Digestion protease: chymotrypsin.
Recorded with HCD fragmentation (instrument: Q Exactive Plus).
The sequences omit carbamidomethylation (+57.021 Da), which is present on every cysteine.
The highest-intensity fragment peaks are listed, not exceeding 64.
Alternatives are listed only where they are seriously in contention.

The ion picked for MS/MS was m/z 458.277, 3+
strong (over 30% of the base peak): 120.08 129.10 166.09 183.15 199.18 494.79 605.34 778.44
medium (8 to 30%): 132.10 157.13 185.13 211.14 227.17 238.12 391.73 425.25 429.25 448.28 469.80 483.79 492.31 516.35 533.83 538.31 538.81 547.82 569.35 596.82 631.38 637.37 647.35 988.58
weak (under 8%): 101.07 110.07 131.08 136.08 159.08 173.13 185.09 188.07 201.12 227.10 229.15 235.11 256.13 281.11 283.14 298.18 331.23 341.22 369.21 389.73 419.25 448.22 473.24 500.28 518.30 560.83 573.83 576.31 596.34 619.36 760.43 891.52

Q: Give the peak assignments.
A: 132.10 = y1, 331.23 = y3, 516.35 = y5, 631.38 = y6, 778.44 = y7, 389.73 = y7²⁺, 891.52 = y8, 988.58 = y9, 494.79 = y9²⁺, 538.31 = y10²⁺, 573.83 = y11²⁺, 227.17 = b2, 185.13 = y2-H2O, 199.18 = a2, 238.12 = internal ASP-H2O, 256.13 = internal ASP, 298.18 = internal SPI, 369.21 = internal LASP, 429.25 = internal N(deam)GKK, 448.22 = internal FN(deam)GK, 473.24 = internal PIFN(deam), 120.08 = imm F

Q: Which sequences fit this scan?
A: ILASPIFN(deam)GKKAL
P(correct): 0.99
Other candidates: none in contention

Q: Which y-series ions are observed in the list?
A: y1, y3, y5, y6, y7, y8, y9, y10 and y11.